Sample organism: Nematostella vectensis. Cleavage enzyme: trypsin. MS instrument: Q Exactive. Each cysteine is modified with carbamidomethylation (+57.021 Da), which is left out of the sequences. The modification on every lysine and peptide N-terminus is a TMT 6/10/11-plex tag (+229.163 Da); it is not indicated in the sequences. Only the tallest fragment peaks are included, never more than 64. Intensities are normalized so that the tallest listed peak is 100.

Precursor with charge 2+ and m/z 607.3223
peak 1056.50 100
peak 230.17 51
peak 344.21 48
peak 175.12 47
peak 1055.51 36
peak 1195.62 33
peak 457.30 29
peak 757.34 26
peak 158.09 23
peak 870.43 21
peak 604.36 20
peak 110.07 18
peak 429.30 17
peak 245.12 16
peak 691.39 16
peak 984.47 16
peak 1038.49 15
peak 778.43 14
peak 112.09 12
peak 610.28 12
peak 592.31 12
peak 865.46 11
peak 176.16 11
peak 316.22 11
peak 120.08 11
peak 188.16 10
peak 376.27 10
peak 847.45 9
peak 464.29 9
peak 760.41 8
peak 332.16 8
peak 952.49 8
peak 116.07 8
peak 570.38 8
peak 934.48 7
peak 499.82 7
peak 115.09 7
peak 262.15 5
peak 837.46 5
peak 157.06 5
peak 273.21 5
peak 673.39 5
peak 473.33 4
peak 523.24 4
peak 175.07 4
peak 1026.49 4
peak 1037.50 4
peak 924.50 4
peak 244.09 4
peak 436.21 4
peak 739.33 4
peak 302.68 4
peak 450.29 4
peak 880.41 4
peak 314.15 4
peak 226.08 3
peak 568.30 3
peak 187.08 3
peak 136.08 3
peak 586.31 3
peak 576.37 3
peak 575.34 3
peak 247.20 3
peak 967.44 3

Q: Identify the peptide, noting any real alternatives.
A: NIFSSSSSR (high)

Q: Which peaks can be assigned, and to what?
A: y1 at 175.12 | y2 at 262.15 | y4 at 436.21 | y5 at 523.24 | y6 at 610.28 | y7 at 757.34 | y8 at 870.43 | b1 at 344.21 | b2 at 457.30 | b3 at 604.36 | b4 at 691.39 | b5 at 778.43 | b6 at 865.46 | b7 at 952.49 | y1-NH3 at 158.09 | y2-NH3 at 245.12 | y3-NH3 at 332.16 | y7-H2O at 739.33 | b4-H2O at 673.39 | b5-H2O at 760.41 | b6-H2O at 847.45 | b7-H2O at 934.48 | a1 at 316.22 | a2 at 429.30 | a3 at 576.37 | a6 at 837.46 | a7 at 924.50 | SS-H2O internal at 157.06 | SS internal at 175.07 | imm(R-NH3) at 112.09 | imm(F) at 120.08 | whole tag at 230.17